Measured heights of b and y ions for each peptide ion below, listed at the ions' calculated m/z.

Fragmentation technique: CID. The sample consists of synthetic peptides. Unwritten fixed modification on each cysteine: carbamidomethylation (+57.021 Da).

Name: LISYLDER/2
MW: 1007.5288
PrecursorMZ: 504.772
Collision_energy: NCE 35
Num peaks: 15
175.119 5 y1
227.175 21 b2
304.162 7 y2
314.207 5 b3
391.688 3 y6++
419.188 8 y3
448.230 3 y7++
477.271 6 b4
532.273 10 y4
590.355 4 b5
695.336 8 y5
705.382 6 b6
782.368 100 y6
834.424 4 b7
895.452 2 y7

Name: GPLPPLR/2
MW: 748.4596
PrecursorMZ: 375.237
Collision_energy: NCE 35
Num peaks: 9
155.081 15 b2
241.658 14 y4++
268.166 47 b3
298.200 12 y5++
346.726 7 y6++
365.218 3 b4
385.256 4 y3
482.309 100 y4
595.393 9 y5

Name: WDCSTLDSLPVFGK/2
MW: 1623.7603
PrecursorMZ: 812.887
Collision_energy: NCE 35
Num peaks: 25
302.114 3 b2
351.203 20 y3
431.737 1 y8++
450.271 2 y4
462.144 9 b3
488.279 2 y9++
547.324 100 y5
549.176 5 b4
650.224 4 b5
660.408 16 y6
662.334 11 y12++
719.848 5 y13++
747.440 41 y7
763.308 7 b6
862.467 58 y8
878.335 10 b7
965.367 4 b8
975.551 38 y9
1076.599 20 y10
1078.451 22 b9
1163.631 21 y11
1274.572 7 b11
1421.641 8 b12
1438.688 3 y13
1478.662 5 b13

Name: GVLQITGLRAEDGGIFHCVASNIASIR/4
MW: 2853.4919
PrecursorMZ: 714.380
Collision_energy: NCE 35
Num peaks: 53
270.181 4 b3
375.235 4 y3
398.240 4 b4
446.272 37 y4
469.793 6 b9++
505.311 2 b10++
511.324 9 b5
559.356 3 y5
569.833 3 b11++
588.985 1 b17+++
612.372 9 b6
614.317 2 y11++
615.969 1 y17+++
627.346 3 b12++
642.328 7 b18+++
655.857 1 b13++
669.393 4 b7
673.399 3 y6
675.351 76 b19+++
684.367 3 b14++
687.851 6 y12++
691.681 16 y19+++
699.030 11 b20+++
728.041 2 b21+++
729.376 8 y20+++
740.910 5 b15++
744.393 2 y13++
748.383 43 y21+++
760.431 12 y7
766.055 2 b22+++
772.904 2 y14++
782.477 100 b8
801.414 8 y15++
803.750 53 b23+++
814.444 10 b16++
819.760 77 y23+++
827.429 8 b24+++
831.468 2 y8
856.439 11 b25+++
858.928 10 y16++
862.447 66 y24+++
894.134 5 b26+++
900.141 41 y25+++
923.449 4 y17++
930.537 1 y9
938.578 2 b9
958.968 14 y18++
962.989 1 b18++
1009.615 1 b10
1012.523 4 b19++
1048.041 6 b20++
1091.557 2 b21++
1148.579 18 b22++

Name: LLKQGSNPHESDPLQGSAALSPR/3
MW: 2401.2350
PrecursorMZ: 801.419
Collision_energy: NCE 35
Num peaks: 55
227.175 1 b2
242.168 6 b4++
272.172 6 y2
314.195 3 b6++
351.201 3 y7++
355.270 10 b3
359.204 20 y3
371.216 6 b7++
419.743 3 b8++
443.741 6 y9++
472.288 14 y4
483.329 15 b4
488.272 8 b9++
500.283 10 y10++
540.350 25 b5
543.325 23 y5
548.809 38 y11++
552.793 8 b10++
596.309 14 b11++
606.323 7 y12++
614.362 24 y6
627.382 17 b6
649.839 3 y13++
653.823 52 b12++
701.394 34 y7
702.349 15 b13++
714.360 14 y14++
741.425 23 b7
758.416 100 y8
782.889 10 y15++
822.921 37 b15++
831.416 27 y16++
838.478 7 b8
851.431 11 b16++
886.474 46 y9
888.437 10 y17++
894.947 8 b17++
930.466 18 b18++
931.953 11 y18++
960.464 38 y19++
965.984 4 b19++
975.537 11 b9
999.558 10 y10
1022.527 20 b20++
1024.493 24 y20++
1066.043 4 b21++
1088.541 21 y21++
1096.611 66 y11
1104.580 4 b10
1114.569 6 b22++
1191.612 3 b11
1211.638 10 y12
1298.670 11 y13
1306.639 25 b12
1427.713 7 y14

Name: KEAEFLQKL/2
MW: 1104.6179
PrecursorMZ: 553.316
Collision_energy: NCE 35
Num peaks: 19
258.145 9 b2
260.197 35 y2
324.708 4 y5++
329.182 7 b3
359.692 5 b6++
388.255 7 y3
389.229 2 y6++
424.747 7 y7++
458.225 27 b4
487.769 20 b8++
489.269 80 y8++
501.340 24 y4
605.293 24 b5
648.408 25 y5
718.377 51 b6
846.436 100 b7
848.488 42 y7
974.531 16 b8
977.530 58 y8

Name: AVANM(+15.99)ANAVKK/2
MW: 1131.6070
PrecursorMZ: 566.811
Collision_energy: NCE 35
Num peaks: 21
171.113 3 b2
242.150 2 b3
275.208 7 y2
356.193 2 b4
374.276 3 y3
389.218 2 y7++
445.313 5 y4
446.239 15 y8++
481.758 100 y9++
493.758 1 b10++
503.228 4 b5
531.292 10 y10++
559.356 8 y5
630.393 14 y6
688.308 3 b7
759.345 3 b8
777.429 10 y7
858.414 8 b9
891.472 11 y8
962.509 21 y9
986.509 3 b10

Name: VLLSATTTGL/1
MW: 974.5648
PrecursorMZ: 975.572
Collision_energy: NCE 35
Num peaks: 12
290.171 2 y3
391.219 2 y4
484.313 12 b5
492.266 18 y5
563.304 12 y6
585.361 33 b6
650.336 100 y7
686.408 33 b7
763.420 37 y8
787.456 63 b8
844.477 92 b9
876.504 4 y9

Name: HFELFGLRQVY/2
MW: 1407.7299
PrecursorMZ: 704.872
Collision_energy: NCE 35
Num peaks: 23
281.150 1 y2
285.135 28 b2
409.208 2 y3
414.177 8 b3
500.772 5 b8++
527.261 13 b4
562.809 2 y9++
564.801 26 b9++
565.309 33 y4
614.335 100 b10++
636.343 3 y10++
674.330 16 b5
678.393 9 y5
731.351 4 b6
735.415 36 y6
844.435 14 b7
882.483 38 y7
995.567 31 y8
1000.536 9 b8
1124.610 63 y9
1128.595 4 b9
1227.663 3 b10
1271.678 25 y10

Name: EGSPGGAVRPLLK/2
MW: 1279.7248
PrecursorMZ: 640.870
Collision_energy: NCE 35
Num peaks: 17
260.197 3 y2
427.285 2 y8++
455.795 1 y9++
470.334 11 y4
504.322 100 y10++
547.838 14 y11++
567.817 4 b12++
576.348 18 y12++
626.435 10 y5
725.503 9 y6
796.540 4 y7
811.406 9 b9
853.562 7 y8
910.583 8 y9
1007.636 10 y10
1021.543 4 b11
1134.627 9 b12

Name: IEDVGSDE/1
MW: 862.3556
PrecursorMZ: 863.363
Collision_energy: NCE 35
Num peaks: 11
263.087 2 y2
350.119 1 y3
358.161 18 b3
407.141 18 y4
457.229 37 b4
506.209 39 y5
514.251 23 b5
601.283 41 b6
621.236 67 y6
716.310 100 b7
750.279 6 y7

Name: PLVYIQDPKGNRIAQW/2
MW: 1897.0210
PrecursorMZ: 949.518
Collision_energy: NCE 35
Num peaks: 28
310.213 4 b3
473.276 8 b4
535.299 2 y9++
586.360 8 b5
673.378 2 y5
691.383 1 b12++
713.383 2 y12++
714.419 5 b6
747.925 2 b13++
783.444 3 b14++
787.421 2 y6
794.915 13 y13++
829.445 46 b7
844.442 23 y7
847.473 20 b15++
900.991 3 y15++
926.498 2 b8
972.537 1 y8
1054.593 3 b9
1069.590 100 y9
1184.617 12 y10
1225.658 1 b11
1312.676 12 y11
1381.759 2 b12
1425.760 6 y12
1494.843 1 b13
1565.880 2 b14
1588.823 4 y13